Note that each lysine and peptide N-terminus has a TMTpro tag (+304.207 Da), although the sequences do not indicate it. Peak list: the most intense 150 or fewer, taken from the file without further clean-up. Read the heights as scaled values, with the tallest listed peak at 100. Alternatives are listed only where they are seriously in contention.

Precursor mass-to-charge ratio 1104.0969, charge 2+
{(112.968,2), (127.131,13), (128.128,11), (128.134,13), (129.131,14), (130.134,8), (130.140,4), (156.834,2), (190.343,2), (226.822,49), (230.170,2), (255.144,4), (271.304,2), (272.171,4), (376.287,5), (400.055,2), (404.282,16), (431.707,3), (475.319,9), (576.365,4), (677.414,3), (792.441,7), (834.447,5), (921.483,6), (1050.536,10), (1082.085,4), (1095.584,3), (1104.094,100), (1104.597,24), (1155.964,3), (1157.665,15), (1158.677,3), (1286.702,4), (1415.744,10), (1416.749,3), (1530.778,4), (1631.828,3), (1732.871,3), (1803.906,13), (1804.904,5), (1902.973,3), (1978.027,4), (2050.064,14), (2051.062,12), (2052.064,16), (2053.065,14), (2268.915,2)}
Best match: VATTDEEPILGQTYLPR [secure, 99%]
PTMs: only the fixed ones; Precursor error: -0.6 ppm; Cleavages seen: 9 of 16; Observed mass: 2206.179 Da; Order taken from the database: P8-L10, G11-L15, P16-R17
Annotation: 272.17: y2, 834.45: y7, 1157.67: y10, 1286.70: y11, 1415.74: y12, 1530.78: y13, 1631.83: y14, 1732.87: y15, 1803.91: y16, 404.28: b1, 475.32: b2, 576.37: b3, 677.41: b4, 792.44: b5, 921.48: b6, 255.14: y2-NH3, 376.29: a1, 1095.58: p-NH3^2, 1104.09: p^2, 127.13: tag reporter, 128.13: tag reporter, 128.13: tag reporter, 129.13: tag reporter, 130.13: tag reporter, 130.14: tag reporter, 1104.60: p^2+i, 1158.68: y10+i, 1416.75: y12+i, 1804.90: y16+i

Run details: The peptides come from proteins digested with trypsin. Analysis was carried out on Orbitrap Fusion Lumos.